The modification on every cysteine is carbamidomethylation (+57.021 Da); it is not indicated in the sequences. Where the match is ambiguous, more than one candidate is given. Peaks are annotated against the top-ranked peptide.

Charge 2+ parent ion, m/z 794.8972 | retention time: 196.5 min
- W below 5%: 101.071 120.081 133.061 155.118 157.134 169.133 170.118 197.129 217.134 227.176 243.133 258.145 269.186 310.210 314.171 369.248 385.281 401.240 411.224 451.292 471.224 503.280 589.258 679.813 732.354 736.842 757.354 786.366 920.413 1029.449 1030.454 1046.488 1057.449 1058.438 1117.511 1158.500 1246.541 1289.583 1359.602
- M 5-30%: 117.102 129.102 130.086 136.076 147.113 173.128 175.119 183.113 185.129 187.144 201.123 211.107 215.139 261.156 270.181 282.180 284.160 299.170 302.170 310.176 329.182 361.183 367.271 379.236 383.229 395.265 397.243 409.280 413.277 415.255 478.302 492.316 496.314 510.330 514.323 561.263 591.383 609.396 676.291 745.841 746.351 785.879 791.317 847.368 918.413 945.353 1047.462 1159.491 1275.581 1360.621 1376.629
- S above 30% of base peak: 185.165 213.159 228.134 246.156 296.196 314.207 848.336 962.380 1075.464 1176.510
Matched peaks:
175.119  y_1
246.156  y_2
361.183  y_3
561.263  y_5
676.291  y_6
791.317  y_7
848.336  y_8
962.380  y_9
1075.464  y_10
1176.510  y_11
1275.581  y_12
1376.629  y_13
213.159  b_2
314.207  b_3
413.277  b_4
514.323  b_5
945.353  y_9-NH3
1057.449  y_10-H2O
1058.438  y_10-NH3
1158.500  y_11-H2O
1159.491  y_11-NH3
1359.602  y_13-NH3
679.813  y_13-H2O^2
296.196  b_3-H2O
395.265  b_4-H2O
496.314  b_5-H2O
609.396  b_6-H2O
185.165  a_2
385.281  a_4
173.128  internal VT-CO
183.113  internal VT-H2O
187.144  internal TI-CO
197.129  internal TI-H2O
201.123  internal VT
215.139  internal TI
228.134  internal IN
284.160  internal TVT-H2O
302.170  internal TVT
329.182  internal TIN
401.240  internal VTVT
415.255  internal TVTI
What it could be:
#1 IVTVTINGDDAEN[+0.9840]AR (0.99)
Theoretical neutral mass: 1587.7740 Da
Precursor mass error: +3.7 ppm
Cleavages seen: 12 of 14
Protein match: ADP-sugar pyrophosphatase (NUDT5, Q9UKK9)
Location: 143-157
Protein's organism: Homo sapiens
Observed mass: 1587.780 Da

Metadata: The sample under study is from Homo sapiens. Sample conditions: extract: multidrug inhibitor bead kinase enrichment; method: 2 m monolithic silica-C18 column, Q Exactive. The fragments were produced by HCD.